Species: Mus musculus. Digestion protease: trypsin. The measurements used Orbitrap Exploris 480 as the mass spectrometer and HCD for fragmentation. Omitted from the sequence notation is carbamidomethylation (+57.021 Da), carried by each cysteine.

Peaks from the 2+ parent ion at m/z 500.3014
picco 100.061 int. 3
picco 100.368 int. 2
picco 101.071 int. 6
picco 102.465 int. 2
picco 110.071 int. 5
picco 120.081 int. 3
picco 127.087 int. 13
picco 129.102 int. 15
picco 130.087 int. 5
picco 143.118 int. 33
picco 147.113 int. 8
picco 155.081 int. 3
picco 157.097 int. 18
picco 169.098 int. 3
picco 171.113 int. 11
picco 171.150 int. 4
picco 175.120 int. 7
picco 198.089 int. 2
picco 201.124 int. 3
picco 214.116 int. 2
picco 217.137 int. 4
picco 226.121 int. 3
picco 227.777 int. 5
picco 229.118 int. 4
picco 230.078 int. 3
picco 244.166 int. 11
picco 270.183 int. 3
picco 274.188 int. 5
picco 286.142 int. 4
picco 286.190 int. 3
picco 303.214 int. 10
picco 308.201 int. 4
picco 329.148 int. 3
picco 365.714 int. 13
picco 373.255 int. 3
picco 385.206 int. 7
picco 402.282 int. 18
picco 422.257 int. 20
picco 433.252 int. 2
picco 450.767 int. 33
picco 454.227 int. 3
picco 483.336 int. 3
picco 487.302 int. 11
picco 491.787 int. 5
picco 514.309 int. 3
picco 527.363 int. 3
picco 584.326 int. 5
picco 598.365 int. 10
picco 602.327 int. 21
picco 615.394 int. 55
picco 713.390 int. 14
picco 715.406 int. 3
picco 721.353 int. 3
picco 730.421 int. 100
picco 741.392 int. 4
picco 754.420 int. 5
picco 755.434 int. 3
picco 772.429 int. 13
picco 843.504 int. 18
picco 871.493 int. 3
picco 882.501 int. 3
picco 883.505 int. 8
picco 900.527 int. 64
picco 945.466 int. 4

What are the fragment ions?
y1 +K at 147.113, y2 +R at 303.214, y3 +V at 402.282, y5 +NV at 615.394, y5²⁺ at 308.201, y6 +D at 730.421, y6²⁺ at 365.714, y7 +I at 843.504, y7²⁺ at 422.257, y8 +G at 900.527, y8²⁺ at 450.767, b2 +VG at 157.097, b3 +I at 270.183, b4 +D at 385.206, y1-NH3 at 130.087, y2-NH3 at 286.190, y5-NH3 at 598.365, y6-NH3 at 713.390, y8-NH3 at 883.505, a2 at 129.102, precursor-NH3²⁺ at 491.787, internal GI-CO at 143.118, internal GI at 171.113, internal ID-CO at 201.124, internal ID at 229.118, internal DN at 230.078, internal GID at 286.142, internal DNV at 329.148

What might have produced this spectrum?
1. VGIDNVVRK, 99%

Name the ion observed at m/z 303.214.
The peak at m/z 303.214 is the ion y2, which here means the last 2 residues (RK), charge 1+.